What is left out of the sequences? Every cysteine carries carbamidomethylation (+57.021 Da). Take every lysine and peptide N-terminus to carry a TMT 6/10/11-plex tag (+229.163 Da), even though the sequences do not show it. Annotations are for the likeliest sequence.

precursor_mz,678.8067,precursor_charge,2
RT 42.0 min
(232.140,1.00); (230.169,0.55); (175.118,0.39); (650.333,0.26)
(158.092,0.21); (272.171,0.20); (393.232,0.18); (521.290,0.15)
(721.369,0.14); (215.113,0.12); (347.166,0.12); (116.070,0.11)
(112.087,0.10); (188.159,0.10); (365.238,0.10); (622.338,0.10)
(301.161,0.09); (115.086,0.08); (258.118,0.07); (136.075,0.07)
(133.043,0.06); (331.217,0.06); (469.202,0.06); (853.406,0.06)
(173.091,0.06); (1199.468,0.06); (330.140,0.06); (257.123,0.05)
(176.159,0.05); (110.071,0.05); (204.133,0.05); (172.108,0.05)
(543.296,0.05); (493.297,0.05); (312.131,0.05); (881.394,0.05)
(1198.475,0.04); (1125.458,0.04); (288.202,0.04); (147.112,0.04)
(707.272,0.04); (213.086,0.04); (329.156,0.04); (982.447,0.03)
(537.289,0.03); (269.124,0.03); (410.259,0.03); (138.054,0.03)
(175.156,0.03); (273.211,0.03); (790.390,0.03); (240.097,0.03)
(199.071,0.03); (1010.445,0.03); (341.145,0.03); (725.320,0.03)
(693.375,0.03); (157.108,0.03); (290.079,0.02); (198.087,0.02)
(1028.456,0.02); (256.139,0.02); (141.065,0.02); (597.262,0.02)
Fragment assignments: [(175.12, "y1 +R"), (232.14, "y2 +G"), (347.17, "y3 +N[Deamidated]"), (707.27, "y6 +ACE"), (393.23, "b1 +Y"), (521.29, "b2 +Q"), (650.33, "b3 +E"), (721.37, "b4 +A"), (881.39, "b5 +C"), (1010.45, "b6 +E"), (1125.46, "b7 +N[Deamidated]"), (157.11, "y1-H2O"), (158.09, "y1-NH3"), (215.11, "y2-NH3"), (329.16, "y3-H2O"), (330.14, "y3-NH3"), (365.24, "a1"), (493.30, "a2"), (622.34, "a3"), (693.38, "a4"), (853.41, "a5"), (982.45, "a6"), (290.08, "int CE"), (112.09, "imm R-NH3"), (133.04, "imm C(cam)"), (136.08, "imm Y"), (230.17, "intact tag")]
Candidate: YQEACEN[Deamidated]GR (0.99)
Molecular formula: C52[13C]4H86N15[15N]O21S | Calculated mass: 1355.5979 Da | Precursor error: +0.7 ppm | Cleavages seen: 8 of 8 | From protein: General transcription and DNA repair factor IIH helicase subunit XPD (ERCC2, P18074) | Order taken from the database: none

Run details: Organism of origin: Homo sapiens. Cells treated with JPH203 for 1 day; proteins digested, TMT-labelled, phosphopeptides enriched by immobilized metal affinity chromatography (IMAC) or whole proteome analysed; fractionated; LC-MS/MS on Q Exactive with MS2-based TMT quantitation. The sample: strain: KKU-100; material: biliary tract cancer cells; extract: whole proteome. Proteolysis was carried out with trypsin. These spectra were measured on Q Exactive.